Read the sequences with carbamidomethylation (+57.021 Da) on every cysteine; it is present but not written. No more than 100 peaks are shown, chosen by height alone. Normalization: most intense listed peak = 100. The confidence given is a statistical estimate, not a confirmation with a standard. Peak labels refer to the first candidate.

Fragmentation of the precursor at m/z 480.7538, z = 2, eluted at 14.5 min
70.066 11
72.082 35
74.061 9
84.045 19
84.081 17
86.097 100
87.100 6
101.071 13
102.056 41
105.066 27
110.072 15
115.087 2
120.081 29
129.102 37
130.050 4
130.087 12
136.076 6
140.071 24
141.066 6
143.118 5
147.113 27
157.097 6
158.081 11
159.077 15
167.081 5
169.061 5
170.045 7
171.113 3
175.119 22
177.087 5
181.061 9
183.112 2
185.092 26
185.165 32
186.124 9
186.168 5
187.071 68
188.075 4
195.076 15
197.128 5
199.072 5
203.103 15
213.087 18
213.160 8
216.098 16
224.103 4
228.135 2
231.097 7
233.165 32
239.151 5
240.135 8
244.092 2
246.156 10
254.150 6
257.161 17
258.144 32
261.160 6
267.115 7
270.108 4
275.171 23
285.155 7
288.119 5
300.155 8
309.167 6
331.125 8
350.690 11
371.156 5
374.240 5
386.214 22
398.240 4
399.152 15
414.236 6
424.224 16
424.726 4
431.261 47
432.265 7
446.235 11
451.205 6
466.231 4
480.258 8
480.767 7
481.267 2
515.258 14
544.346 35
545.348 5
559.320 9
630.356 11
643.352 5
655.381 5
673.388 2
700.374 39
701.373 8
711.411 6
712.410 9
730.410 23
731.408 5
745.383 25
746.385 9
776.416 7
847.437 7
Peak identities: 147.113 (y1) | 275.171 (y2) | 374.240 (y3) | 431.261 (y4) | 544.346 (y5) | 673.388 (y6) | 730.410 (y7) | 231.097 (b2) | 288.119 (b3) | 129.102 (y1-H2O) | 130.087 (y1-NH3) | 257.161 (y2-H2O) | 258.144 (y2-NH3) | 414.236 (y4-NH3) | 655.381 (y6-H2O) | 213.087 (b2-H2O) | 270.108 (b3-H2O) | 399.152 (b4-H2O) | 102.056 (a1) | 203.103 (a2) | 285.155 (int. GVQ) | 300.155 (int. GEL) | 398.240 (int. LGVQ) | 72.082 (immonium V) | 74.061 (immonium T) | 84.045 (immonium E-H2O) | 84.081 (immonium K-NH3) | 86.097 (immonium L/I) | 101.071 (immonium Q) | 87.100 (immonium L/I 13C) | 432.265 (y4 13C) | 545.348 (y5 13C) | 731.408 (y7 13C)
Proposed peptide: ETGELGVQK
Est. probability: 99%
Modifications: none | Molecular formula: C40H69N11O16 | Share of listed intensity explained: 45% | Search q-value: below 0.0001 | Taxon: Myxococcus xanthus | Neutral mass: 959.493 Da

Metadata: The sample was obtained from Myxococcus xanthus DK 1622. Sample conditions: strain: DK1622 derivative. The protease used was trypsin. Data acquired on Q Exactive.